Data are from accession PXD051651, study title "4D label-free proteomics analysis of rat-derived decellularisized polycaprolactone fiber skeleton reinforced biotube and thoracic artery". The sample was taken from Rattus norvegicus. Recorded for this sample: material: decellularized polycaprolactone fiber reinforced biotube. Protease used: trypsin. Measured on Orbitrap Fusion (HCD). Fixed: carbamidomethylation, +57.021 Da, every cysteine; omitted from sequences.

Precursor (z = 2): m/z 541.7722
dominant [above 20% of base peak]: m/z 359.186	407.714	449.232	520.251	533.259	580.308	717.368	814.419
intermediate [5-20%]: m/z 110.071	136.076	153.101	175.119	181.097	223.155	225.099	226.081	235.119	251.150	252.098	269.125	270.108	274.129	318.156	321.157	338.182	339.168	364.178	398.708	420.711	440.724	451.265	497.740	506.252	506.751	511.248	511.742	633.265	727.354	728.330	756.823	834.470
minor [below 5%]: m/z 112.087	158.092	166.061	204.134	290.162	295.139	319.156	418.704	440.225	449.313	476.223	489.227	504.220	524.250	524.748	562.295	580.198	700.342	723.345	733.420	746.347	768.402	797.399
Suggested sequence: HPPGNEIYR
Assignment confidence: high
Mods: none; Monoisotopic mass: 1081.5305 Da; Bonds covered: 5 of 8; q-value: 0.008; Organism: Rattus norvegicus
Labelled peaks: 175.119 (y1) | 338.182 (y2) | 451.265 (y3) | 580.308 (y4) | 235.119 (b2) | 158.092 (y1-NH3) | 321.157 (y2-NH3) | 562.295 (y4-H2O) | 339.168 (y5-NH3²⁺) | 727.354 (b7-H2O) | 728.330 (b7-NH3) | 364.178 (b7-H2O²⁺) | 533.259 (prec-NH3²⁺) | 269.125 (internal PGN) | 511.248 (internal PGNEI) | 110.071 (imm H) | 112.087 (imm R-NH3) | 136.076 (imm Y)